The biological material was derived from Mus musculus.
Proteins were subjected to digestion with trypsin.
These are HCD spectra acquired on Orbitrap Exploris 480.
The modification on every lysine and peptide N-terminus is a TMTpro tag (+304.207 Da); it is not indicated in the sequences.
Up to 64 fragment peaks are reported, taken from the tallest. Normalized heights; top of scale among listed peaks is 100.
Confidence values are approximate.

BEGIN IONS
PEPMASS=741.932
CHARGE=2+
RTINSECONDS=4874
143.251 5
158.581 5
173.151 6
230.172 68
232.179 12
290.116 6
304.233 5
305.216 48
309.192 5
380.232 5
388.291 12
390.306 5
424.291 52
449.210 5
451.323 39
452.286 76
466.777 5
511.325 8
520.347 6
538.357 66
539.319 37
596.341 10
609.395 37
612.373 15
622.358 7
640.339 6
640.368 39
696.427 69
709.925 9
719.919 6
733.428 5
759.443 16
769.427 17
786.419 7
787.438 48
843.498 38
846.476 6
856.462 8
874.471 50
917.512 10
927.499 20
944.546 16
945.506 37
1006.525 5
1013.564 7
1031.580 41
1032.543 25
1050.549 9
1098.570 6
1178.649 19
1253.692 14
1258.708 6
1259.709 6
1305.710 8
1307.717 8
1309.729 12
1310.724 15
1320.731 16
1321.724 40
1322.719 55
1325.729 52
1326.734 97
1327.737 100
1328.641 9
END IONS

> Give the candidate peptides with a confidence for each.
FSTFSASK - confident, 99%

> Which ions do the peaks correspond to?
m/z 305.216: cleaved tag
m/z 424.291: a_1
m/z 451.323: y_1
m/z 452.286: b_1
m/z 511.325: a_2
m/z 520.347: y_2-H2O
m/z 538.357: y_2
m/z 539.319: b_2
m/z 609.395: y_3
m/z 612.373: a_3
m/z 622.358: b_3-H2O
m/z 640.368: b_3
m/z 696.427: y_4
m/z 759.443: a_4
m/z 769.427: b_4-H2O
m/z 787.438: b_4
m/z 843.498: y_5
m/z 846.476: a_5
m/z 856.462: b_5-H2O
m/z 874.471: b_5
m/z 917.512: a_6
m/z 927.499: b_6-H2O
m/z 944.546: y_6
m/z 945.506: b_6
m/z 1013.564: y_7-H2O
m/z 1031.580: y_7
m/z 1032.543: b_7

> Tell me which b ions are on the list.
b1, b2, b3, b4, b5, b6 and b7.

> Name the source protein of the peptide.
Calmodulin-regulated spectrin-associated protein 1 (Camsap1, A2AHC3), residues 171 to 178.

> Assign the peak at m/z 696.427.
The m/z 696.427 peak is y_4, meaning the last 4 residues (SASK), charge 1+.